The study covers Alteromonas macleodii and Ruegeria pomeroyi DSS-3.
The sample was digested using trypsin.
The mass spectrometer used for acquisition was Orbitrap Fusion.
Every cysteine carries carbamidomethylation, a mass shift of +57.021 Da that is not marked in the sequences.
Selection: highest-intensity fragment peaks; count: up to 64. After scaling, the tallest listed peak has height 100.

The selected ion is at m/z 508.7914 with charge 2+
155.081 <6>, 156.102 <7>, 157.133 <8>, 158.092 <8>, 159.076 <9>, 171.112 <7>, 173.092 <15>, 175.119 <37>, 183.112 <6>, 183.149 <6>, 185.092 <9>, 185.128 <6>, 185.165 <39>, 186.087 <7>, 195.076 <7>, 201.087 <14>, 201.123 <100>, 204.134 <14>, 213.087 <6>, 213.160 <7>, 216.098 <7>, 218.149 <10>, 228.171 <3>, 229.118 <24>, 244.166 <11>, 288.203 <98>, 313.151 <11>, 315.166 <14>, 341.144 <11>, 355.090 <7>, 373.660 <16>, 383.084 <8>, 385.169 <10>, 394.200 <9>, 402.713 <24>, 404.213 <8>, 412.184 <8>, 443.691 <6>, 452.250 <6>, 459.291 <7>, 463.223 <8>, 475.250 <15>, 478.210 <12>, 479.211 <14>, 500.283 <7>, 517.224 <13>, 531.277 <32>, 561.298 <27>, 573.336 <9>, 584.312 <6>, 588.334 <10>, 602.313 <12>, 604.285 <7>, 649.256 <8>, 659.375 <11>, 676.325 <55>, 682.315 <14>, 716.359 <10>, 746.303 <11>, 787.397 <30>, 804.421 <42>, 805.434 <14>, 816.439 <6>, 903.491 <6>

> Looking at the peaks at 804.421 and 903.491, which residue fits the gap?
Here the gap is 99.070, a match for valine (V) with its residue mass of 99.068.

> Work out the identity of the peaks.
y1 = 175.119 | y2 = 288.203 | y5 = 561.298 | y6 = 676.325 | y7 = 804.421 | y7 2+ = 402.713 | y8 = 903.491 | y8 2+ = 452.250 | b2 = 213.160 | y1-NH3 = 158.092 | y7-NH3 = 787.397 | y7-NH3 2+ = 394.200 | a2 = 185.165 | int KDA = 315.166

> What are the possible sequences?
LVKDASDIR
Chance of being right: 99%
Looks chimeric with: ETGAALAAEGK (2+, m/z 509.26): y2 = 204.134 | y4 = 404.213 | y5 = 475.250 | y6 = 588.334 | y7 = 659.375